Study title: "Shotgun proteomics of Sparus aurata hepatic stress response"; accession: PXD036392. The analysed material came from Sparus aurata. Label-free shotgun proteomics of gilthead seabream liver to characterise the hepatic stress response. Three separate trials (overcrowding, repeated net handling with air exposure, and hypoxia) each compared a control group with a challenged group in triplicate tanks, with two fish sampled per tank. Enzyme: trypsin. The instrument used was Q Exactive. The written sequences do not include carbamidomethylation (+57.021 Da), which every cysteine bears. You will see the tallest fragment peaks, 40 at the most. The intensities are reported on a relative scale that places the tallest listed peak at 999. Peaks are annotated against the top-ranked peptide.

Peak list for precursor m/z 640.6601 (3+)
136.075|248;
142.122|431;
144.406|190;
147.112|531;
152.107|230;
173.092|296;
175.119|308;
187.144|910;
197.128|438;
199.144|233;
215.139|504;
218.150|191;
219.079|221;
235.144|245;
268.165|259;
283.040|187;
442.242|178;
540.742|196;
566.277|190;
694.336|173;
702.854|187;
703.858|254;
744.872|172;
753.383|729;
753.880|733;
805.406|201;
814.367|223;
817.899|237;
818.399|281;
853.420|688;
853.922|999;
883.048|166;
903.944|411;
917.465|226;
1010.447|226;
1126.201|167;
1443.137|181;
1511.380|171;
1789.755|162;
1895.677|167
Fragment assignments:
853.922  y17++ iso1
187.144  a2
753.880  y15++ iso1
753.383  y15++
853.420  y17++
147.112  y1
215.139  b2
197.128  b2-H2O
903.944  y18++
173.092  TA internal
818.399  y16++ iso1
268.165  b3-H2O
817.899  y16++
199.144  VV internal
218.150  y2
566.277  y6
702.854  y14++
694.336  y7
744.872  y15-NH3++
Putative peptide: LTAETGSRPDVVQSSSSAK
Match probability: 0.99
Mods: none
Theoretical neutral mass: 1918.9596 Da
Mass error: -0.6 ppm
Bonds covered: 9 of 18
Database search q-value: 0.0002
Species: Sparus aurata
Precursor neutral mass: 1918.958 Da
Order not shown by the fragments: G6-V12